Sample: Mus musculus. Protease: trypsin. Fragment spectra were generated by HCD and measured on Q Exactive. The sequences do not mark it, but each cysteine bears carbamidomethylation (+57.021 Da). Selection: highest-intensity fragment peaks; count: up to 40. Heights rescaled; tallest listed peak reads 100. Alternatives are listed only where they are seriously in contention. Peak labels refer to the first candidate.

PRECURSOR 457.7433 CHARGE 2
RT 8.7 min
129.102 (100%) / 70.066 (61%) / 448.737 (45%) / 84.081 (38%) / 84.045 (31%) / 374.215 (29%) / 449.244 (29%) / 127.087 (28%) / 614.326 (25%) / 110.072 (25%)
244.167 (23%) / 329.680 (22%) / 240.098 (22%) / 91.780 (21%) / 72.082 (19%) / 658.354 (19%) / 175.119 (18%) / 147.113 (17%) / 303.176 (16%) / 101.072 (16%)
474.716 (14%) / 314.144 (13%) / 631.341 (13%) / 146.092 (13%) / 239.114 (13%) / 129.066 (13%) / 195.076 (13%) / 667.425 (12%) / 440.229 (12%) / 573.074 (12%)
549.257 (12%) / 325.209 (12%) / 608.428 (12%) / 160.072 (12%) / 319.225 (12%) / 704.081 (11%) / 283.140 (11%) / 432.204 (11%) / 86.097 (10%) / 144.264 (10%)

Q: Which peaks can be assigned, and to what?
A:
175.119	y1
303.176	y3
374.215	y4
658.354	y7
329.680	y7++
314.144	b3
239.114	b2-H2O
240.098	b2-NH3
101.072	a1
448.737	precursor-H2O++
72.082	imm V
84.045	imm Q-NH3

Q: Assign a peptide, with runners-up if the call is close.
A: QQGQVAGAR
Probability correct: 98%

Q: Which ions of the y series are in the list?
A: y1, y3, y4 and y7.

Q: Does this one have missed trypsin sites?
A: None present.

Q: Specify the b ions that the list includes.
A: b3.